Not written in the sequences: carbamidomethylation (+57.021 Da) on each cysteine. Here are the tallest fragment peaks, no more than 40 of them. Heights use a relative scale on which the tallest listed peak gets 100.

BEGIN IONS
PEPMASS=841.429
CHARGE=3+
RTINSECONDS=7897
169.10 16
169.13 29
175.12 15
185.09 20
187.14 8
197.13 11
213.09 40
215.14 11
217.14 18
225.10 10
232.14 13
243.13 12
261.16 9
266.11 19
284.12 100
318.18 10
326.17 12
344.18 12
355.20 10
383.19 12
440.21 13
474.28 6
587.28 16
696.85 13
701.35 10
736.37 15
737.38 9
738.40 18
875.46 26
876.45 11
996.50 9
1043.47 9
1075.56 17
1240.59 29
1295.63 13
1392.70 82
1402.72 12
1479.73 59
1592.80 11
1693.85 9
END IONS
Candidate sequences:
  DPAVGFLETISPGYSIHTYLWR (0.99)
Mods: none
Calculated mass: 2521.2642 Da
Matched intensity: 77%
Cleavages seen: 15 of 21
Protein match: Lysosomal acid glucosylceramidase (GBA1, P04062)
Location: 513-534
Organism: Homo sapiens
Neutral mass: 2521.265 Da
Peak assignments: 175.12: y1, 474.28: y3, 738.40: y5, 875.46: y6, 1075.56: y8, 1295.63: y10, 1392.70: y11, 696.85: y11^2, 1479.73: y12, 1592.80: y13, 1693.85: y14, 213.09: b2, 284.12: b3, 383.19: b4, 440.21: b5, 587.28: b6, 266.11: b3-H2O, 185.09: a2, 355.20: a4, 169.10: internal PA, 187.14: internal TI-CO, 197.13: internal TI-H2O, 215.14: internal TI, 243.13: internal LE, 261.16: internal FL, 318.18: internal GFL, 326.17: internal LET-H2O, 344.18: internal LET

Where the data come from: The sample was prepared from Homo sapiens. Recorded for this sample: material: primary meningeal cells; extract: tryptic digest, total proteome. Cleaved with trypsin. MS/MS acquired on Q Exactive HF.